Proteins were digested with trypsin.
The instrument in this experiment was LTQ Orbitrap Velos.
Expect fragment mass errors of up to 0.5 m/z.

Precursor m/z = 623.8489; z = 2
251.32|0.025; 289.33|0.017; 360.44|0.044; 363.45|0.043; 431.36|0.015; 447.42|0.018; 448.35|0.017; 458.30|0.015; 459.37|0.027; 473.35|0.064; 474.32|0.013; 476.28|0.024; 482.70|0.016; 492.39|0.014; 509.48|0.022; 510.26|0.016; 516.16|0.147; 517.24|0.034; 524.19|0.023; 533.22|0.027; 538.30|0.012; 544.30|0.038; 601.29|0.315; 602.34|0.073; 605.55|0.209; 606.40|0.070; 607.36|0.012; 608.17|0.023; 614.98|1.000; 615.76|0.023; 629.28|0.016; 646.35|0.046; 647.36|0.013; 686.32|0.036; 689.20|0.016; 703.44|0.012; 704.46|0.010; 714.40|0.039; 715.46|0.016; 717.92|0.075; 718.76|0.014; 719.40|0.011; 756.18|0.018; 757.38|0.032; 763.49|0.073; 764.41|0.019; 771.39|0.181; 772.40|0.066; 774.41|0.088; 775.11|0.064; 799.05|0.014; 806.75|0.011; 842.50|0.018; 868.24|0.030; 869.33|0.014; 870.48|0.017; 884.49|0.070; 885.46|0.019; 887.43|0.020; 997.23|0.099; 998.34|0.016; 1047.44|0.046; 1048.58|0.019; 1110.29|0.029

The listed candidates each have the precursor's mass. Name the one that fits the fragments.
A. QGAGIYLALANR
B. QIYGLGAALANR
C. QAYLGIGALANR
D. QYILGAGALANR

C fits best. b and y ions matched: 7 for A, 9 for B, 17 for C and 10 for D.

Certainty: very strong
Fragment assignments:
- 473.35: y4
- 544.30: y5
- 601.29: y6
- 714.40: y7
- 771.39: y8
- 884.49: y9
- 1047.44: y10
- 524.19: y10^2
- 476.28: b4
- 533.22: b5
- 646.35: b6
- 774.41: b8
- 516.16: b5-NH3
- 686.32: b7-NH3
- 757.38: b8-NH3
- 614.98: precursor-H2O^2
- 474.32: y4 13C
- 517.24: b5-NH3 13C
- 602.34: y6 13C
- 647.36: b6 13C
- 715.46: y7 13C
- 772.40: y8 13C
- 885.46: y9 13C
- 1048.58: y10 13C